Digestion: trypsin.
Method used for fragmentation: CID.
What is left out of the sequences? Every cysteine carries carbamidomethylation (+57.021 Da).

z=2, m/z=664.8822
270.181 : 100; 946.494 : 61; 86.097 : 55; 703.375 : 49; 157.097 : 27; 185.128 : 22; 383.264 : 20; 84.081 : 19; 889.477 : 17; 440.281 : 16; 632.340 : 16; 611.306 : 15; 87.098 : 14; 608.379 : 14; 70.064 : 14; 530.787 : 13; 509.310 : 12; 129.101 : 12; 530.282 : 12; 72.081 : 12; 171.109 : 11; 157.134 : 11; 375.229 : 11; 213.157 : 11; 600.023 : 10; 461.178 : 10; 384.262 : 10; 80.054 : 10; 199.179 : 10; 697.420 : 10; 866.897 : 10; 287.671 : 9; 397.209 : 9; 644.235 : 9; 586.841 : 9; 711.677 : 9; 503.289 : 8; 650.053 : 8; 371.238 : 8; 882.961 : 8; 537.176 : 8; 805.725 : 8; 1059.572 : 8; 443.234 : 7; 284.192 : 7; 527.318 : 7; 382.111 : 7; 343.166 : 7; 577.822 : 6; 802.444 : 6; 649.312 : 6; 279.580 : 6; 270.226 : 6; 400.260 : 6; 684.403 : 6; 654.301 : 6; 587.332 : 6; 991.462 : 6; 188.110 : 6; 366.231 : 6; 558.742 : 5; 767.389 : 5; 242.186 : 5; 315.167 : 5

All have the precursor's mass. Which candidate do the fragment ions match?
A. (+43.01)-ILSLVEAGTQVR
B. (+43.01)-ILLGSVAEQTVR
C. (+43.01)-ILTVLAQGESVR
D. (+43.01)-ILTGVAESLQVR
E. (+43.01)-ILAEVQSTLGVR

Answer: B

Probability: 90%
Interpreted peaks:
  72.081 Imm-V
  86.097 Imm-L/I
  129.101 a1+
  157.097 b1+
  242.186 a2+
  270.181 b2+
  315.167 int GSVA
  375.229 y3+
  383.264 b3+
  440.281 b4+
  503.289 y4+
  509.310 b5-H2O+
  527.318 b5+
  577.822 y11-H2O++
  586.841 y11++
  608.379 b6-H2O+
  632.340 y5+
  697.420 b7+
  703.375 y6+
  802.444 y7+
  889.477 y8+
  946.494 y9+
  1059.572 y10+